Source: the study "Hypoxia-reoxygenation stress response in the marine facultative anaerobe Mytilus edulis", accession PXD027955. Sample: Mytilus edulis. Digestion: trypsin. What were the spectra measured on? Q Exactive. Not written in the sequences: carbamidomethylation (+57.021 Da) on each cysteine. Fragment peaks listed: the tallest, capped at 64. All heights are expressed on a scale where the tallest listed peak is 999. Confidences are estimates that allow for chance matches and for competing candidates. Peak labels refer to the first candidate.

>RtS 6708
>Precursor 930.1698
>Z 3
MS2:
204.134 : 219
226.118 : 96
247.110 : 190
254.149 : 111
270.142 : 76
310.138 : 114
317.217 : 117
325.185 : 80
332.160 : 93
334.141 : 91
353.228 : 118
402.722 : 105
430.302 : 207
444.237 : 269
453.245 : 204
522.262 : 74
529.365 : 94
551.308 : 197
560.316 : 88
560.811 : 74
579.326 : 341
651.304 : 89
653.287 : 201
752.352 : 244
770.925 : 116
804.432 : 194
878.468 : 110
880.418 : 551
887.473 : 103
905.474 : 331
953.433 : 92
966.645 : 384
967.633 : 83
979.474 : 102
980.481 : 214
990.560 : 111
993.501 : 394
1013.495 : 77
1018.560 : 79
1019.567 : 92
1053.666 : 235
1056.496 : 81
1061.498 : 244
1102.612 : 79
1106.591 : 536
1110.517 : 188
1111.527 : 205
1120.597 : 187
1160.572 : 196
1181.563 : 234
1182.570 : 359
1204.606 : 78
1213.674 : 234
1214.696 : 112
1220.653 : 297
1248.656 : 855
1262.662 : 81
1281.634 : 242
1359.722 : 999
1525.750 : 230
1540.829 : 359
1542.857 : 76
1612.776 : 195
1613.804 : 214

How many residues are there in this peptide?
A total of 25 residues.

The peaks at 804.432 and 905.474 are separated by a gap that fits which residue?
Difference 101.042, in line with threonine (T) (residue mass 101.048).

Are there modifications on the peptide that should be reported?
No, nothing to report.

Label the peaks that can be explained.
204.13 is y2; 317.22 is y3; 325.19 is internal-PLN; 353.23 is b3; 402.72 is b7^2; 430.30 is y4; 444.24 is b8-18^2; 453.25 is b8^2; 529.37 is y5; 551.31 is b10-18^2; 560.32 is b10^2; 579.33 is b5; 770.93 is y14^2; 804.43 is b7; 887.47 is b8-18; 905.47 is b8; 966.65 is y9; 1018.56 is b9; 1019.57 is b9+i; 1053.67 is y10; 1213.67 is y11; 1220.65 is a11; 1248.66 is b11; 1540.83 is y14

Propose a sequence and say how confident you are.
PVRPEPQTITEPTECSPLNLVLLGK
Conf.: 99%

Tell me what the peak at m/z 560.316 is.
m/z 560.316 is labelled b10^2, which refers to the first 10 residues (PVRPEPQTIT), charge 2+.